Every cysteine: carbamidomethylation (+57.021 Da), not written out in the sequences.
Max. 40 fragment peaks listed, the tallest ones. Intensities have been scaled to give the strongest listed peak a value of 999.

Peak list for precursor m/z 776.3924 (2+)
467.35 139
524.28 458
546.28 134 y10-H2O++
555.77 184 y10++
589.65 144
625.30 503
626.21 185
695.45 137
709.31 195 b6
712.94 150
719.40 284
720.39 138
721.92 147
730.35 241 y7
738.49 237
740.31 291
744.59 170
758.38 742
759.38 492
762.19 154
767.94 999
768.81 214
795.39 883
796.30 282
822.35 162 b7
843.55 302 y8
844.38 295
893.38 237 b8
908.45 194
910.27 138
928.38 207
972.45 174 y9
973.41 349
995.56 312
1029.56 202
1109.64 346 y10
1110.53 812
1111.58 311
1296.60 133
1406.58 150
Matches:
1. [Acetyl]-ATEVHELANGNLNK [confident, 99%]
PTMs: acetylation on the N-terminus | Elemental formula: C65H106N20O24 | Precursor error: +0.9 ppm | Bonds covered: 5 of 13 | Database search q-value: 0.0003

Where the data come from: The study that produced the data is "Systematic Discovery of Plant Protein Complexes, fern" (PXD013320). The sample derives from Ceratopteris richardii. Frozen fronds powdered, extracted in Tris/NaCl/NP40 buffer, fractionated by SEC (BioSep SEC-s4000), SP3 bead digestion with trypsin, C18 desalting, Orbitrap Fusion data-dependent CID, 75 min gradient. Conditions of this sample: run type: fraction series; material: frond extract; extract: native extract, size exclusion chromatography. Proteolytic enzyme: trypsin. The measurements were made on Orbitrap Fusion. Expect fragment mass errors of up to 0.5 m/z.